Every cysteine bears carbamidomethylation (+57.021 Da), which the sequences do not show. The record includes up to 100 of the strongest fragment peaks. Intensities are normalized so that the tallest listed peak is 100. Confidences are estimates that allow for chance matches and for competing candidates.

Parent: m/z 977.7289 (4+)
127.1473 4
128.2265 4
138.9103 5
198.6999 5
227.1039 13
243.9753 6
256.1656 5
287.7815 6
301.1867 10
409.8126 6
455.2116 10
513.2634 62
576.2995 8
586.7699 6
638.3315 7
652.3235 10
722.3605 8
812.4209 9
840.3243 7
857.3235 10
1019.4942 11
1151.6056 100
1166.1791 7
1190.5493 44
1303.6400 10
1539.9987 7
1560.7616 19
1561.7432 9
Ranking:
  TIHSHDTQVGNIASVPTEDNNADLGGLPEIDLAPN[Deamidated]GPK, probability 60%
Observed mass: 3906.886 Da
Identified fragments:
* 301.19 = y3
* 513.26 = y5
* 812.42 = y8
* 1151.61 = y11
* 576.30 = b5
* 1019.49 = b9
* 1190.55 = b11
* 1303.64 = b12
* 652.32 = b12²⁺
* 1560.76 = b15
* 586.77 = b11-H2O²⁺
* 722.36 = b14-H2O²⁺
* 227.10 = PE internal
* 455.21 = PEID internal

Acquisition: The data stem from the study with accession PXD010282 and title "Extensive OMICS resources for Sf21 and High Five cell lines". Species listed for the study: Spodoptera frugiperda and Trichoplusia ni. Recorded for this sample: strain: High Five; material: cells; extract: tryptic peptides, high pH reversed-phase prefractionated; method: MaxQuant Andromeda peak list, HCD FTMS. Protein cleavage by trypsin. Note that fragments of known charge are reported as if singly charged.